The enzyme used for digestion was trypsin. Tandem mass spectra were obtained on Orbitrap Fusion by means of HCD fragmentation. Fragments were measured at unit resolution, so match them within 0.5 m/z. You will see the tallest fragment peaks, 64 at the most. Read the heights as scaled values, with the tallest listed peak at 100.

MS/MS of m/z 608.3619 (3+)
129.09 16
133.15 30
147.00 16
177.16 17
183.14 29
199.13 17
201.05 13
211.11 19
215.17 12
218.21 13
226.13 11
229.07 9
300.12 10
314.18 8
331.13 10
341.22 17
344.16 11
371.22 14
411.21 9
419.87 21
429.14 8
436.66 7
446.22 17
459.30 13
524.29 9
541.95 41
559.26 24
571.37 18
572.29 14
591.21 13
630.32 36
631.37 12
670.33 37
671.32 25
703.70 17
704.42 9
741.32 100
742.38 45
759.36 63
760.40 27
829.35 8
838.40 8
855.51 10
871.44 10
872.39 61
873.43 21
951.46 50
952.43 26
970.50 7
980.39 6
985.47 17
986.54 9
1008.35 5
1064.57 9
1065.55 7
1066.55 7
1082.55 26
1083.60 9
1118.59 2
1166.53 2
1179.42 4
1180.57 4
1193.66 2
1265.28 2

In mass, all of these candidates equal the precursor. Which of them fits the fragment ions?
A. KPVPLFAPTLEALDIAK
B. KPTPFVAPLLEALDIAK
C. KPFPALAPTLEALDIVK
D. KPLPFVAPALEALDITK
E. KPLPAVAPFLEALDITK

B

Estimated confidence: secure
Assigned peaks: 147.00 (y1), 218.21 (y2), 331.13 (y3), 446.22 (y4), 559.26 (y5), 630.32 (y6), 759.36 (y7), 872.39 (y8), 436.66 (y8 2+), 985.47 (y9), 1082.55 (y10), 541.95 (y10 2+), 226.13 (b2), 571.37 (b5), 670.33 (b6), 741.32 (b7), 371.22 (b7 2+), 838.40 (b8), 419.87 (b8 2+), 951.46 (b9), 1064.57 (b10), 1193.66 (b11), 129.09 (y1-H2O), 201.05 (y2-NH3), 314.18 (y3-NH3), 429.14 (y4-NH3), 524.29 (b10-NH3 2+ or b10-H2O 2+), 631.37 (y6 isotope), 742.38 (b7 isotope), 760.40 (y7 isotope), 873.43 (y8 isotope), 952.43 (b9 isotope), 986.54 (y9 isotope), 1083.60 (y10 isotope)